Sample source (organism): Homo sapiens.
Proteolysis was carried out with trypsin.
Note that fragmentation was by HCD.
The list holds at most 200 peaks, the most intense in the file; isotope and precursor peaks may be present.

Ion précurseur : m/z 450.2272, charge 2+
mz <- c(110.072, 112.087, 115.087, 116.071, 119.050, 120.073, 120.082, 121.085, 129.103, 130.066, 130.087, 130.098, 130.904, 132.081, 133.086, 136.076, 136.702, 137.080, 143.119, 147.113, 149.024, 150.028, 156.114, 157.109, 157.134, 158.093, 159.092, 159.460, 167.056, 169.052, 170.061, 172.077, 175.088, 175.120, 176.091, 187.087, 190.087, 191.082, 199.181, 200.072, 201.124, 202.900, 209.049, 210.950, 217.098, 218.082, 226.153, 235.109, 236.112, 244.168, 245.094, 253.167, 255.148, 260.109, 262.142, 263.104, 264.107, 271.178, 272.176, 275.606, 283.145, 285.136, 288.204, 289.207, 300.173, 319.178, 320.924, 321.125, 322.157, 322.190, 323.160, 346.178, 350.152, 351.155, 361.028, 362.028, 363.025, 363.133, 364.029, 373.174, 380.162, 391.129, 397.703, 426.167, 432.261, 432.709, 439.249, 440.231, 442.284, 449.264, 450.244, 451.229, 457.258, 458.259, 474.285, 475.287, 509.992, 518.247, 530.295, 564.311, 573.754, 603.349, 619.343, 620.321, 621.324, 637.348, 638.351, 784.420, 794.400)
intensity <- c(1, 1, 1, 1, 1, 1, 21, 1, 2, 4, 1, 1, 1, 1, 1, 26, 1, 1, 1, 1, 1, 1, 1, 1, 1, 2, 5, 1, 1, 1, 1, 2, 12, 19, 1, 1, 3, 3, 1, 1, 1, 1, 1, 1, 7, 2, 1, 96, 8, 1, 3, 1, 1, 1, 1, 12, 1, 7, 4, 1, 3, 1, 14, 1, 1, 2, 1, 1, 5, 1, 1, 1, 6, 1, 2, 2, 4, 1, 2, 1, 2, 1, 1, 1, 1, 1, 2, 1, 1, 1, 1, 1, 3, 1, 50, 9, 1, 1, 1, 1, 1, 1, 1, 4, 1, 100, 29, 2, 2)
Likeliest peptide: DFYWLR, 99%
Chemical formula: C45H58N10O10
Calculated mass: 898.4337 Da
From protein: Solute carrier family 25 member 16 (SLC25A16, P16260)
Protein positions: 33-38
Measured neutral mass: 898.440 Da
Residues the ladder does not order: none
Ion assignments: 112.087 is imm. R-NH3; 120.082 is imm. F; 121.085 is imm. F isotope; 136.076 is imm. Y; 137.080 is imm. Y isotope; 157.109 is y1-H2O+; 158.093 is y1-NH3+; 159.092 is imm. W; 175.120 is y1+; 235.109 is a2+; 236.112 is a2+ isotope; 245.094 is b2-H2O+; 263.104 is b2+; 264.107 is b2+ isotope; 271.178 is y2-NH3+; 272.176 is WL-CO internal; 288.204 is y2+; 289.207 is y2+ isotope; 300.173 is WL internal; 319.178 is y4++; 322.157 is YW-CO internal; 323.160 is YW-CO internal isotope; 350.152 is YW internal; 351.155 is YW internal isotope; 426.167 is b3+; 457.258 is y3-NH3+; 458.259 is y3-NH3+ isotope; 474.285 is y3+; 475.287 is y3+ isotope; 620.321 is y4-NH3+; 621.324 is y4-NH3+ isotope; 637.348 is y4+; 638.351 is y4+ isotope; 784.420 is y5+